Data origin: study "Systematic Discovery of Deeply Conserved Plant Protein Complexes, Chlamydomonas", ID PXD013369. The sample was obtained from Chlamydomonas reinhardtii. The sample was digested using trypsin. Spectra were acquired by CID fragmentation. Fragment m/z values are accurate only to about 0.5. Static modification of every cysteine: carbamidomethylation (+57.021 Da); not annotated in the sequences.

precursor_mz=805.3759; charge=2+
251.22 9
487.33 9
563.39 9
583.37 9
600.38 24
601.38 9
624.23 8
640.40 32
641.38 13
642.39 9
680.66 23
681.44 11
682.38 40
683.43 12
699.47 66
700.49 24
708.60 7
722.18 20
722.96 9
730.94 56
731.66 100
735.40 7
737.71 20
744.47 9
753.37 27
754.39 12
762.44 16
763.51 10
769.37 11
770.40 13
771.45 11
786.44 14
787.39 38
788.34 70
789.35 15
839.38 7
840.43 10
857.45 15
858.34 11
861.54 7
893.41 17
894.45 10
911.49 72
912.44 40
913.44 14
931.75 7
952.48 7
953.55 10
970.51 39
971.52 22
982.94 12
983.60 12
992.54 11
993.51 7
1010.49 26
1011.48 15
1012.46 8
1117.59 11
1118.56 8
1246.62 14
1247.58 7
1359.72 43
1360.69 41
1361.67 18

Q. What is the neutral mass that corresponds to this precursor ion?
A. By the relation M = (m/z − 1.00728) × 2, M is 1608.737 Da.

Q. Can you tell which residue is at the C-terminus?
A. Methionine, M.

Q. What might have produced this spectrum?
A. NAEGDIVSAIM[+15.9949]ELTM
How sure: 99%
Runners-up: n/a

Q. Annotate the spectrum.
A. 251.22 is y2, 487.33 is b5, 583.37 is b6-NH3, 600.38 is b6, 601.38 is b6 M+1, 640.40 is y5, 641.38 is y5 M+1, 682.38 is b7-NH3, 683.43 is b7-NH3 M+1, 699.47 is b7, 700.49 is b7 M+1, 735.40 is y6-H2O, 753.37 is y6, 754.39 is y6 M+1, 769.37 is b8-NH3, 786.44 is b8, 839.38 is b9-H2O, 840.43 is b9-NH3, 857.45 is b9, 911.49 is y8, 912.44 is y8 M+1, 952.48 is b10-H2O, 953.55 is b10-NH3, 970.51 is b10, 971.52 is b10 M+1, 992.54 is y9-H2O, 993.51 is y9-H2O M+1, 1010.49 is y9, 1011.48 is y9 M+1, 1117.59 is b11, 1118.56 is b11 M+1, 1246.62 is b12, 1247.58 is b12 M+1, 1359.72 is b13, 1360.69 is b13 M+1

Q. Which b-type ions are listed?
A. b5, b6, b7, b8, b9, b10, b11, b12 and b13.